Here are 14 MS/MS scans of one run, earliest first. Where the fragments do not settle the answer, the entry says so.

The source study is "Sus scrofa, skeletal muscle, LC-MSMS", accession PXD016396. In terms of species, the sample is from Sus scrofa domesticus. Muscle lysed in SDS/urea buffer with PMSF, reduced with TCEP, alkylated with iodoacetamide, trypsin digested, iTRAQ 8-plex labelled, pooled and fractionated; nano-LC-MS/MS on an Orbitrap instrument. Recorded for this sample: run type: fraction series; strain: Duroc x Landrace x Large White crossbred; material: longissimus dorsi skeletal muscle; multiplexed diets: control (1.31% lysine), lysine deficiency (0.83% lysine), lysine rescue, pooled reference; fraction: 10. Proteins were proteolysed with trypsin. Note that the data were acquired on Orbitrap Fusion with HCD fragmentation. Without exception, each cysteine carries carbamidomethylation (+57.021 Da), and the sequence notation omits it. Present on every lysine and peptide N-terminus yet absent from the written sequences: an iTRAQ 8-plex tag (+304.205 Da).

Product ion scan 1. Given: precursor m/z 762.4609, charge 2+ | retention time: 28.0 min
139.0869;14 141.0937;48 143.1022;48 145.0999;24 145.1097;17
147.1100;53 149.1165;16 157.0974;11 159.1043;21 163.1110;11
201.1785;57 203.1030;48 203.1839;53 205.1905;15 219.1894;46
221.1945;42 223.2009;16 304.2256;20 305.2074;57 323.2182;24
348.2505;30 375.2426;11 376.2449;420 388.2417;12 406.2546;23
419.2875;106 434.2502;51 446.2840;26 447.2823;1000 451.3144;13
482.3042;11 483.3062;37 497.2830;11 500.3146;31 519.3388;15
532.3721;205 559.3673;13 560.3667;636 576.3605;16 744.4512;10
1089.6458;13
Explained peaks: -
Peptide matches: unknown

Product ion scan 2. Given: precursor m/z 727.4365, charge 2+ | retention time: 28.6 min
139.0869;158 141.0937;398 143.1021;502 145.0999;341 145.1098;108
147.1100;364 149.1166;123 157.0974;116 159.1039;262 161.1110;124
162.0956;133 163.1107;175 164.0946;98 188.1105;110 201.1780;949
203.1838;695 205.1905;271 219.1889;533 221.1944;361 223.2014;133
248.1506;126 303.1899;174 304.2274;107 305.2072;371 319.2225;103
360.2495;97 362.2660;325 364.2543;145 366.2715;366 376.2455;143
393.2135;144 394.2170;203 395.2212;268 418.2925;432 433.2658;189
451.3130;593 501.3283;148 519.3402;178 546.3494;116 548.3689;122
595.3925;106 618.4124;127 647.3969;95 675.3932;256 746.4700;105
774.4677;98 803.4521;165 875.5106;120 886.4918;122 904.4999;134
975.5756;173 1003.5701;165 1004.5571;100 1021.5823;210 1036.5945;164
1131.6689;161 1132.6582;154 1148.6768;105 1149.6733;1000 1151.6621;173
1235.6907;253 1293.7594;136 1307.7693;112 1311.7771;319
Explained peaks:
ion	m/z
y1	451.3130
b1	418.2925
b2	519.3402
a6	975.5756
b6	1003.5701
y6	1036.5945
b2-H2O	501.3283
b3	618.4124
b5	875.5106
b4	746.4700
Peptide matches:
1. LTVQEQK (prob. 0.85)
Modifications: only the fixed ones
Share of listed intensity explained: 15%
Cleavages seen: 6 of 6

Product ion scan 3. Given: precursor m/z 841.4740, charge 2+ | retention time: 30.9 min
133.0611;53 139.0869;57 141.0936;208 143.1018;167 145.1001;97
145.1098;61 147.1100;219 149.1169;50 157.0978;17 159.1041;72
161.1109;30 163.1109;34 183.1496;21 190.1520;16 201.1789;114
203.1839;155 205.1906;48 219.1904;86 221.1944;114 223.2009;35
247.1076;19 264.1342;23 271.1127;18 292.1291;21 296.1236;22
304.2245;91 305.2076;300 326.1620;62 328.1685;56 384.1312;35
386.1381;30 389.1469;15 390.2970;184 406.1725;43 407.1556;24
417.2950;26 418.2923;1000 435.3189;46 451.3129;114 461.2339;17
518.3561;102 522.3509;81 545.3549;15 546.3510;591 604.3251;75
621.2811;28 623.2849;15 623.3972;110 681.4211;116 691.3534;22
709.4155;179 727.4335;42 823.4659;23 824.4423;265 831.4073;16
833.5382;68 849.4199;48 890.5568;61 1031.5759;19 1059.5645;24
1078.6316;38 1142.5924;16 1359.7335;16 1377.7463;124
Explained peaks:
ion	m/z
y1	451.3129
y3	623.3972
y2	522.3509
b3	604.3251
y5	833.5382
y6	890.5568
b6	849.4199
y8	1078.6316
b8	1059.5645
b4	691.3534
b9-H2O	1142.5924
b6-H2O	831.4073
Peptide matches:
1. PSDSTGPITAK (prob. 0.90)
Modifications: only the fixed ones
Share of listed intensity explained: 11%
Cleavages seen: 7 of 10

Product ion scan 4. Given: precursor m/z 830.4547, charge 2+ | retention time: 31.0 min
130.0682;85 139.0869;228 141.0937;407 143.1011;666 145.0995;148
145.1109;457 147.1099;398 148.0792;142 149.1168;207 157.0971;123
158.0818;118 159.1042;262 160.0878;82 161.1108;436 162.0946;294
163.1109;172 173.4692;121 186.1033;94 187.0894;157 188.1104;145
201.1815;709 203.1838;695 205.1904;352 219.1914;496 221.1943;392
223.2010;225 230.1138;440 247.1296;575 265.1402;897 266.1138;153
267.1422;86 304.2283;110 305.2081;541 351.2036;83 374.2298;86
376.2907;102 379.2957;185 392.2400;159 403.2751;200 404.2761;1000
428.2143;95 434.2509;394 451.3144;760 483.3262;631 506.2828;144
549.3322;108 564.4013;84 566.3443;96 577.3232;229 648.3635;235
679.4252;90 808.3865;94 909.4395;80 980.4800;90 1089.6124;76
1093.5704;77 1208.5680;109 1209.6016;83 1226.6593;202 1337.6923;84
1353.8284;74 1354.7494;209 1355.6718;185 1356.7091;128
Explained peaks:
ion	m/z
y1	451.3144
b4	648.3635
b3	577.3232
b1	392.2400
b2	506.2828
b9	1208.5680
a3	549.3322
y2	566.3443
b5	808.3865
b7	980.4800
y3	679.4252
b6	909.4395
b8	1093.5704
Peptide matches:
1. SNAACTALDK with an M+1 precursor (prob. 0.90)
Modifications: only the fixed ones
Share of listed intensity explained: 14%
Cleavages seen: 9 of 9

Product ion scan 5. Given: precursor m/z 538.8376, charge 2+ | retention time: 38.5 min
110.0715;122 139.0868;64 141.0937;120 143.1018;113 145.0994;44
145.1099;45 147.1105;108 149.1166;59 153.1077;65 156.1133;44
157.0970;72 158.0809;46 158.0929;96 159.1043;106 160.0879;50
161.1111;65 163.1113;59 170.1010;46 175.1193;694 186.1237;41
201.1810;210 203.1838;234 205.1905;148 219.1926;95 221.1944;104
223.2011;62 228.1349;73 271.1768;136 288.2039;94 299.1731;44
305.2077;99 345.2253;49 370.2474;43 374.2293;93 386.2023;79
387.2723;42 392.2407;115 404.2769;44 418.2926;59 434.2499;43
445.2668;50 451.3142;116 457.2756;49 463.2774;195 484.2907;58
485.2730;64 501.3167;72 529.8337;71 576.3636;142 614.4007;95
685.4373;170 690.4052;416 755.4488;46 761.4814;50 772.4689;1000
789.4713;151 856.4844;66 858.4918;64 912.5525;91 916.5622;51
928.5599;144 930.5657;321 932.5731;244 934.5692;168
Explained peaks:
ion	m/z
y1	175.1193
b4	690.4052
b2	463.2774
y6	685.4373
b5	789.4713
b3	576.3636
y2-NH3	271.1768
b1	392.2407
y1-NH3	158.0929
y5	614.4007
y2	288.2039
y4	501.3167
p-H2O²⁺	529.8337
y4-NH3	484.2907
b2-H2O	445.2668
a5	761.4814
ALN internal	299.1731
y3-NH3	370.2474
y3	387.2723
Peptide matches:
1. SALNVLR (prob. 0.99)
Modifications: only the fixed ones
Share of listed intensity explained: 35%
Cleavages seen: 6 of 6

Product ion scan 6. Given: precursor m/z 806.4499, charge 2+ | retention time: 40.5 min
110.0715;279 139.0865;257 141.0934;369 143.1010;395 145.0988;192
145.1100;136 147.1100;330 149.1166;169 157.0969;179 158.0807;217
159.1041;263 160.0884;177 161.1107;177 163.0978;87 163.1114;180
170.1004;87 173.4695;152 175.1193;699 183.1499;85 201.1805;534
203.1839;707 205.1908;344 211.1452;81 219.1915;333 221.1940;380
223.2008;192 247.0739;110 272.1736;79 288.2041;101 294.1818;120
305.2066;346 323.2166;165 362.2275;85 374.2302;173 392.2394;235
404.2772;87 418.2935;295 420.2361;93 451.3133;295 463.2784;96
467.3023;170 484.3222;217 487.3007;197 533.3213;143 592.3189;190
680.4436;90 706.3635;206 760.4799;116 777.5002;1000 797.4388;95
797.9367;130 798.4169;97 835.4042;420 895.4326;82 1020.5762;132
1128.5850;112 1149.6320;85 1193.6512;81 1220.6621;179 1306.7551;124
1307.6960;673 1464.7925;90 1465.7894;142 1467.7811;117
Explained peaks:
ion	m/z
y7	777.5002
y1	175.1193
b5	835.4042
b1	392.2394
y4	484.3222
b4	706.3635
b3	592.3189
y11	1220.6621
y4-NH3	467.3023
y9	1020.5762
p-NH3²⁺	797.9367
PPV internal	294.1818
y7-NH3	760.4799
b8	1128.5850
b2	463.2784
p-H2O²⁺	797.4388
y6	680.4436
y10	1149.6320
Peptide matches:
1. SAENEPPVPLVR (prob. 0.99)
Modifications: only the fixed ones
Share of listed intensity explained: 30%
Cleavages seen: 8 of 11

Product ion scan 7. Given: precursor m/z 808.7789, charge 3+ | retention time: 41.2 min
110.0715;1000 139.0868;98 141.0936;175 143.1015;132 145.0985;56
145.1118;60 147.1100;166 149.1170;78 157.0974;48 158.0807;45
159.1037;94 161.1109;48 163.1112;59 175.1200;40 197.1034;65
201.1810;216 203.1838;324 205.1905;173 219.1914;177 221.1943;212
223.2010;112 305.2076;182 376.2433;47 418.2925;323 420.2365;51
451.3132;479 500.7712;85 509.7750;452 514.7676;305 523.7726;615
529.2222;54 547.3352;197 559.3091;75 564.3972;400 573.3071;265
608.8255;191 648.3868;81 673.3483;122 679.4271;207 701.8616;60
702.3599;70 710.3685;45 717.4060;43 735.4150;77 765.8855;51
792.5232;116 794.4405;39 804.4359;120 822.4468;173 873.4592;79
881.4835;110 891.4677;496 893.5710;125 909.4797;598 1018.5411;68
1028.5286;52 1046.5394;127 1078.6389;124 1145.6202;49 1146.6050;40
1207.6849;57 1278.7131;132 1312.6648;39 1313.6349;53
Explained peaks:
ion	m/z
imm H	110.0715
b7²⁺	523.7726
b6	909.4797
b6-H2O	891.4677
y1	451.3132
y2	564.3972
b1	418.2925
b7-H2O²⁺	514.7676
b8²⁺	573.3071
y3	679.4271
b2	547.3352
b9²⁺	608.8255
b5	822.4468
y9	1278.7131
b7	1046.5394
y5	893.5710
y7	1078.6389
b10²⁺	673.3483
b5-H2O	804.4359
y4	792.5232
a6	881.4835
b3	648.3868
b4	735.4150
b11²⁺ iso1	702.3599
a7	1018.5411
b11²⁺	701.8616
y8	1207.6849
b7-H2O	1028.5286
b12²⁺	765.8855
b8	1145.6202
b4-H2O	717.4060
Peptide matches:
1. IETSSSHVAEGQTLDLK with an M+1 precursor (prob. 0.99)
Modifications: only the fixed ones
Share of listed intensity explained: 65%
Cleavages seen: 16 of 16

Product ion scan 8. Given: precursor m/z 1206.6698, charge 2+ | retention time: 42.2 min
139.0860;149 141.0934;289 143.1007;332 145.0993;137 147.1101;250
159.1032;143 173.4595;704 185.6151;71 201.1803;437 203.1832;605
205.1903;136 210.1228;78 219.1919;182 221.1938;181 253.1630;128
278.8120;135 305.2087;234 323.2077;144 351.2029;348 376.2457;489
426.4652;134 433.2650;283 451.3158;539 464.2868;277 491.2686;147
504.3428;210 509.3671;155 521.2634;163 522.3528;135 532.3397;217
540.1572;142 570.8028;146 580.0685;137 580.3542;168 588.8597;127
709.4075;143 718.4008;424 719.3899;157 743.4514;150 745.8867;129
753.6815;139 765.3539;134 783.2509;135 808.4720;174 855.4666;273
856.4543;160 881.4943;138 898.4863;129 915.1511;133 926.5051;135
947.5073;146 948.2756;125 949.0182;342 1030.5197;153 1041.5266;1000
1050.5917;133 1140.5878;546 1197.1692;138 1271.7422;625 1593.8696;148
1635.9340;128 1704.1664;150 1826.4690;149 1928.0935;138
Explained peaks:
ion	m/z
b8	1041.5266
y9	1271.7422
b9	1140.5878
y1	451.3158
b1	376.2457
b5	718.4008
VPGP internal	351.2029
b2	433.2650
PGPVI internal	464.2868
b6	855.4666
tag ion	305.2087
b3	532.3397
a3	504.3428
y4	808.4720
y2	580.3542
b9²⁺	570.8028
y3	709.4075
p-H2O²⁺	1197.1692
b7	926.5051
b13²⁺	745.8867
Peptide matches:
1. AGVGEHADVPGPVIVEEK with an M+1 precursor (prob. 0.99)
Modifications: only the fixed ones
Share of listed intensity explained: 44%
Cleavages seen: 13 of 17

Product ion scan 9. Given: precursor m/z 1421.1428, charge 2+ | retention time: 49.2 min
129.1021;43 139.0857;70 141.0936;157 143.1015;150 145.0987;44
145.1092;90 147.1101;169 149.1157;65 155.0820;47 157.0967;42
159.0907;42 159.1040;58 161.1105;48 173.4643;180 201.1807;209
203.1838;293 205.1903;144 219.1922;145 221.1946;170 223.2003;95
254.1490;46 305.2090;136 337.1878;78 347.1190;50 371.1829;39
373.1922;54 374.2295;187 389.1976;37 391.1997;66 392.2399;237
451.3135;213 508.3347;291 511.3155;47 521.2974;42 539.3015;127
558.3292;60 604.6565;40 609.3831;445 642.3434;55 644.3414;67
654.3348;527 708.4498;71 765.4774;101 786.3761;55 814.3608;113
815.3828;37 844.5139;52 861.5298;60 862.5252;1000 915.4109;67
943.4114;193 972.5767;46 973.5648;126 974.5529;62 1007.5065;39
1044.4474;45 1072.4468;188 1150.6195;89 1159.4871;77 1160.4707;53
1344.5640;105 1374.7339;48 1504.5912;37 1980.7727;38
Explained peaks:
ion	m/z
y6	862.5252
b3	654.3348
y3	609.3831
y2	508.3347
b1	392.2399
y1	451.3135
b5	943.4114
b6	1072.4468
tag ion	305.2090
b2	539.3015
y7-NH3	973.5648
b4	814.3608
b9	1344.5640
y5	765.4774
y8	1150.6195
b7	1159.4871
y4	708.4498
a5	915.4109
y6-H2O	844.5139
PG internal	155.0820
a2	511.3155
PGV internal	254.1490
y7-H2O	972.5767
a6	1044.4474
GV-CO internal	129.1021
imm W	159.0907
b2-H2O	521.2974
GV internal	157.0967
b10	1504.5912
Peptide matches:
1. SFDCEESGQCWCQPGVTGK with an M+1 precursor (prob. 0.99)
Modifications: only the fixed ones
Share of listed intensity explained: 59%
Cleavages seen: 16 of 18

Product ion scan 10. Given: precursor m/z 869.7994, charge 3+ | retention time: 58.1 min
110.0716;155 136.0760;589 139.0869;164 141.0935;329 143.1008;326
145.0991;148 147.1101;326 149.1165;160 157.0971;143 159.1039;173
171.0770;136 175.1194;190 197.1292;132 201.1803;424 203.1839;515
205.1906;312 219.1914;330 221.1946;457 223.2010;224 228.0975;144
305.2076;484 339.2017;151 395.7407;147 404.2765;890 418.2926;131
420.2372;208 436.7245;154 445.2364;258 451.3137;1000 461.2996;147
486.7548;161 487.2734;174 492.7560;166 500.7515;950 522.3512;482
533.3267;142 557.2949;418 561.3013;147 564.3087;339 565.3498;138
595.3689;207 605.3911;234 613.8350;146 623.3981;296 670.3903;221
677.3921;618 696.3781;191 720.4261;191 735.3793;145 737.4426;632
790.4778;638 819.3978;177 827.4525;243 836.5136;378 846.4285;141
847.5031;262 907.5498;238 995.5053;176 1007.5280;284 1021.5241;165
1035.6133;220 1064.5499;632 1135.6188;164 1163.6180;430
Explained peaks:
ion	m/z
y1	451.3137
b1	404.2765
b4	790.4778
y4	737.4426
b7	1064.5499
b3	677.3921
imm Y	136.0760
y2	522.3512
b8	1163.6180
y5	836.5136
b2	564.3087
y3	623.3981
b6	1007.5280
b5	847.5031
y6	907.5498
y3-H2O	605.3911
y8	1035.6133
y4-NH3	720.4261
a8	1135.6188
GV internal	157.0971
Peptide matches:
1. VCLLGCGVSTGYGAAVNTAK with an M+1 precursor (prob. 0.99)
Modifications: only the fixed ones
Share of listed intensity explained: 45%
Cleavages seen: 15 of 19

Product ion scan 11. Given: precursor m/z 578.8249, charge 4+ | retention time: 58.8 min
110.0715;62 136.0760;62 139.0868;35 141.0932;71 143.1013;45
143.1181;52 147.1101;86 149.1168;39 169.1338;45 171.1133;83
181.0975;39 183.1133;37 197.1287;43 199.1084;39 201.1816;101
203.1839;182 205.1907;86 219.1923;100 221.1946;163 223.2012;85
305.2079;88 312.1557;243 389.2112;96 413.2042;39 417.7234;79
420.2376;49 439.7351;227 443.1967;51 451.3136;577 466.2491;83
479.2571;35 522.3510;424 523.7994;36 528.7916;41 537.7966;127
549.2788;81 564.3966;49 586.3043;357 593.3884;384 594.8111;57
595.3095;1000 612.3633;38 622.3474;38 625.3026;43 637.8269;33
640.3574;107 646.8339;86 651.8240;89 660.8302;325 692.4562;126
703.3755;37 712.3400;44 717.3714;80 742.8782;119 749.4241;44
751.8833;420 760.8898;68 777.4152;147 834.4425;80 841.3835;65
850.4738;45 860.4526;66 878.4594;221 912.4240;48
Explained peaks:
ion	m/z
b8²⁺	595.3095
y1	451.3136
y2	522.3510
b11-H2O²⁺	751.8833
y3	593.3884
b8-H2O²⁺	586.3043
b9²⁺	660.8302
PVD internal	312.1557
b5²⁺	439.7351
b5	878.4594
b4	777.4152
b7²⁺	537.7966
y4	692.4562
b3	640.3574
b4²⁺	389.2112
b9-H2O²⁺	651.8240
VA internal	171.1133
b10²⁺	717.3714
b11²⁺	760.8898
b5-H2O	860.4526
imm H	110.0715
VA-CO internal	143.1181
PVDM internal	443.1967
a5	850.4738
PV-CO internal	169.1338
a4	749.4241
PV internal	197.1287
b7-H2O²⁺	528.7916
TP internal	199.1084
TPVD internal	413.2042
TP-H2O internal	181.0975
b3-H2O	622.3474
a3	612.3633
b6-H2O²⁺	479.2571
Peptide matches:
1. TSFHTPVDMLSVVAAK with an M+1 precursor (prob. 0.99)
Modifications: only the fixed ones
Share of listed intensity explained: 73%
Cleavages seen: 12 of 15

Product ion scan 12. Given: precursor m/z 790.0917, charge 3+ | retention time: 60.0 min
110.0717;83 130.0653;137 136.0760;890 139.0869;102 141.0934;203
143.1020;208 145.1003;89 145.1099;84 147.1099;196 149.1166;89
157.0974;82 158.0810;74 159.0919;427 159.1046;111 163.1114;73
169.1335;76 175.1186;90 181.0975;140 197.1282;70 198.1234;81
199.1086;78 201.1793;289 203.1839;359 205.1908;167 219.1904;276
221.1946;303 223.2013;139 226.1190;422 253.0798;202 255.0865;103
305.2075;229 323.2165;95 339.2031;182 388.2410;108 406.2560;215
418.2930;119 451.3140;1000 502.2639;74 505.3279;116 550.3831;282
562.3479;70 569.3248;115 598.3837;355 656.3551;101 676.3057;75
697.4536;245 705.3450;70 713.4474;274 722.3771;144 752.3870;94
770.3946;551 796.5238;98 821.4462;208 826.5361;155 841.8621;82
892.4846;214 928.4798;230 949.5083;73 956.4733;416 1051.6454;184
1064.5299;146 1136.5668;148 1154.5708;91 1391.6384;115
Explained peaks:
ion	m/z
y1	451.3140
imm Y	136.0760
b4	770.3946
imm W	159.0919
PQ internal	226.1190
b5	956.4733
y2	550.3831
y3	713.4474
a5	928.4798
b1	406.2560
y6	1051.6454
PQL internal	339.2031
y4	826.5361
b7-H2O	1136.5668
PT-H2O internal	181.0975
b2	569.3248
b3	656.3551
b4-H2O	752.3870
b7	1154.5708
PQ-CO internal	198.1234
PT internal	199.1086
YPQL internal	502.2639
Peptide matches:
1. TYSNWPTYPQLYVK (prob. 0.99)
Modifications: only the fixed ones
Share of listed intensity explained: 50%
Cleavages seen: 11 of 13

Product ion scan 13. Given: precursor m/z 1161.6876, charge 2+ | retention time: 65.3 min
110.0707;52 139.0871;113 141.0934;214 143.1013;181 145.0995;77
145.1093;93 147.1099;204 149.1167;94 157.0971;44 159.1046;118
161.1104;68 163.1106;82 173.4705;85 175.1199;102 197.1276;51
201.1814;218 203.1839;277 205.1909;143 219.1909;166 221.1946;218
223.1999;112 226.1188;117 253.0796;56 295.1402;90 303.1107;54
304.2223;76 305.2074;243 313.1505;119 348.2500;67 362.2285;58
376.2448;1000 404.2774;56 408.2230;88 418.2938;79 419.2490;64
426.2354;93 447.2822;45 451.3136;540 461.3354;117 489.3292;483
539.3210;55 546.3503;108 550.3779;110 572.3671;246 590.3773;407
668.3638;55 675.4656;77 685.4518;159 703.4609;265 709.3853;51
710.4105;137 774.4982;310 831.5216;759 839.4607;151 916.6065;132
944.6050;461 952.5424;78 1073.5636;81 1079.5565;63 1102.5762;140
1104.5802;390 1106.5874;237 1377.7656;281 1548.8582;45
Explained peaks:
ion	m/z
b1	376.2448
b6	831.5216
y1	451.3136
b2	489.3292
b7	944.6050
b3	590.3773
b5	774.4982
y9	1377.7656
b4	703.4609
b3-H2O	572.3671
b4-H2O	685.4518
y4	839.4607
y3	710.4105
a7	916.6065
PQS internal	313.1505
PQ internal	226.1188
a2	461.3354
y2	550.3779
IPQS internal	426.2354
PQS-H2O internal	295.1402
y5	952.5424
a4	675.4656
a1	348.2500
Peptide matches:
1. AITIAGIPQSIIECVK with an M+1 precursor (prob. 0.99)
Modifications: only the fixed ones
Share of listed intensity explained: 57%
Cleavages seen: 12 of 15

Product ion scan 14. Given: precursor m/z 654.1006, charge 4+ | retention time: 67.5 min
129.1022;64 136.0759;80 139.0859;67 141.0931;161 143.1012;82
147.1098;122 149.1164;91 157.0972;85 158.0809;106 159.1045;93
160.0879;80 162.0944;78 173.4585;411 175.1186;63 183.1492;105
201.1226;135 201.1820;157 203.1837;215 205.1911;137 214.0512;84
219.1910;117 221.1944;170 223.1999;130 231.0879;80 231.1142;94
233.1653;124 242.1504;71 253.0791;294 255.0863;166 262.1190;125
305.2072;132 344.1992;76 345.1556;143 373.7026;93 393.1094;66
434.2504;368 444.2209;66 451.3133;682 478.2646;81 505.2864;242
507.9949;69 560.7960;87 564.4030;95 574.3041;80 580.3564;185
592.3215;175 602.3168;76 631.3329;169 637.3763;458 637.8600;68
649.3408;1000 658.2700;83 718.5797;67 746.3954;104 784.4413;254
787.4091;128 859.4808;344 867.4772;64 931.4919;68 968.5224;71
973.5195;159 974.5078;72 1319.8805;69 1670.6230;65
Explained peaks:
ion	m/z
b4	649.3408
y1	451.3133
y3	637.3763
b1	434.2504
b6	859.4808
y4	784.4413
b2	505.2864
y2	580.3564
b3	592.3215
b4-H2O	631.3329
b7	973.5195
TV internal	201.1226
NF internal	262.1190
b5	746.3954
b3-H2O	574.3041
y6-CH4SO	968.5224
y5	931.4919
y5-CH4SO	867.4772
Peptide matches:
1. EASGPINFTVFLTM(ox)FGEK with an M+1 precursor (prob. 0.99)
Modifications: oxidation on M14
Share of listed intensity explained: 48%
Cleavages seen: 12 of 17